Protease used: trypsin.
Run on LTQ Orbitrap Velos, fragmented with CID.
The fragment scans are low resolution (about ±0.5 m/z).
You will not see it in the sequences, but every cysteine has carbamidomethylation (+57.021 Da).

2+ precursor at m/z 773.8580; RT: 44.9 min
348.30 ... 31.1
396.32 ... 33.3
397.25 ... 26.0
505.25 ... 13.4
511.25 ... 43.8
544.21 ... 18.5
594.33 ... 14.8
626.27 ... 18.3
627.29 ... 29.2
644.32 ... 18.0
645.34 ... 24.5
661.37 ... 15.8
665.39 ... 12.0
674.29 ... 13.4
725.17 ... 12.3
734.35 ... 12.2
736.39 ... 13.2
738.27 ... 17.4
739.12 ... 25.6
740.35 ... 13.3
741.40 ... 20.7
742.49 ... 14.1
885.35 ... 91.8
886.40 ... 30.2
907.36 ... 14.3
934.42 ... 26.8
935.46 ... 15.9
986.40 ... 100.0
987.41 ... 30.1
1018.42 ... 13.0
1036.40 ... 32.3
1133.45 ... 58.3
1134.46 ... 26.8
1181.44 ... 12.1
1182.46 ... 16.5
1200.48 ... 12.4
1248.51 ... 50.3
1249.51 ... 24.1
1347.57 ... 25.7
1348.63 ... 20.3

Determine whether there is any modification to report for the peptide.
The answer is no.

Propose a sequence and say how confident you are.
QAVDFTNPYYSNK
Probability: 0.95

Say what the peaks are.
{"986.40": "y8", "885.35": "y7", "1133.45": "y9", "1248.51": "y10", "511.25": "y4", "1036.40": "b9", "348.30": "y3", "886.40": "y7 iso1", "987.41": "y8 iso1", "1134.46": "y9 iso1", "1347.57": "y11", "1249.51": "y10 iso1", "1348.63": "y11 iso1", "544.21": "b5-NH3", "644.32": "b6-H2O", "1182.46": "b10-NH3", "674.29": "y5", "1018.42": "b9-H2O", "1181.44": "b10-H2O", "665.39": "y11-H2O++"}

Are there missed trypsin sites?
No site was missed.

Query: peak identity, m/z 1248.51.
That's y10 at m/z 1248.51, in other words the last 10 residues (DFTNPYYSNK), charge 1+.